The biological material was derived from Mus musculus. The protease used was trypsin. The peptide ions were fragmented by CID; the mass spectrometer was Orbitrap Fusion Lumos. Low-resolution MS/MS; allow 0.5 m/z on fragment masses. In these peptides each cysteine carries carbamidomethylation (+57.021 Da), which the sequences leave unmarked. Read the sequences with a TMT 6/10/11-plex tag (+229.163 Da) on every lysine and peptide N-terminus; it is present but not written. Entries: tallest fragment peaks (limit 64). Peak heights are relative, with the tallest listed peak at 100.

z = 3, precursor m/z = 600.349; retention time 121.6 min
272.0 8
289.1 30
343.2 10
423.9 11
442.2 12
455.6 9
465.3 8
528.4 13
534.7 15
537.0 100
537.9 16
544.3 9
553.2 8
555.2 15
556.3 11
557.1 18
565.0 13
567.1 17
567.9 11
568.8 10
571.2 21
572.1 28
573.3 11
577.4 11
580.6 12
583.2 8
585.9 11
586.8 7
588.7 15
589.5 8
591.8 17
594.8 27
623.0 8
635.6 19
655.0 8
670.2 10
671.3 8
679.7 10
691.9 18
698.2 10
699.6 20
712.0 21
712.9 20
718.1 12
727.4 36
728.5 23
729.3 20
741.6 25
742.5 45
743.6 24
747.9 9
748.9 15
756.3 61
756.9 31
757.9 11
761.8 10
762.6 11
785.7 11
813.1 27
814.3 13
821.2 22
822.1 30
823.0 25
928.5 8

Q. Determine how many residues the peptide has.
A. The peptide has 14 residues.

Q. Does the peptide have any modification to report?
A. No modifications to list.

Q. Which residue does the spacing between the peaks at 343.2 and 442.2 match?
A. The gap is 99.0, which matches valine (V), residue mass 99.1.

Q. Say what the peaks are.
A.
ion	m/z
y2-NH3	272.0
y2	289.1
b1	343.2
b2	442.2
y9 2+	537.0
b9 2+	557.1
y11 2+	623.0
y12 2+	679.7
b5	727.4
b12 2+	756.3
b13 2+	813.1
b7	928.5

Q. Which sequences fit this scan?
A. LVLGDNSLAIRENR
Est. probability: 99%
Close rivals: none close

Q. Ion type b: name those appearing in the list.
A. b1, b2, b5, b7, b9, b12 and b13.

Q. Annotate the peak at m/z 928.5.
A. Identity of m/z 928.5: b7 - the first 7 residues (LVLGDNS), charge 1+.

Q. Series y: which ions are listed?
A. y2, y9, y11 and y12.

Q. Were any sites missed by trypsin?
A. 1, after R11.